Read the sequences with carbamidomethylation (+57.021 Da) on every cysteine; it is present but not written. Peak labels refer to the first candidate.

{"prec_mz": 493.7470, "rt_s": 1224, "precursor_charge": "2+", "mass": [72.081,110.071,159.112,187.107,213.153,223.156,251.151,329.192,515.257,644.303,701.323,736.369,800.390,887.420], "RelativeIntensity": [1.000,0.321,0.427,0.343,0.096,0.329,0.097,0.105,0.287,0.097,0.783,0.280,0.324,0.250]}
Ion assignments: y3 329.192, y5 515.257, y6 644.303, y7 701.323, y8 800.390, y9 887.420, b2 187.107, a2 159.112, immonium V 72.081
Top candidate: VSVGEGEGPR (prob. 0.99)
Molecular formula: C40H67N13O16
Theoretical neutral mass: 985.4829 Da
Backbone bonds with an ion: 6 of 9
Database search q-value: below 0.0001
Observed mass: 985.479 Da
Residues the ladder does not order: G6-E7, G8-R10

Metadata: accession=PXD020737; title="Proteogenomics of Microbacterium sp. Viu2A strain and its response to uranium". Sample from Microbacterium sp. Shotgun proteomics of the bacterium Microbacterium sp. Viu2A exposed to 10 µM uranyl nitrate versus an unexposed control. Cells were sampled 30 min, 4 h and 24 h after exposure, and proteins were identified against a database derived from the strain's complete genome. Sample conditions: strain: Viu2A. Proteins were subjected to digestion with trypsin. These spectra were measured on Q Exactive HF.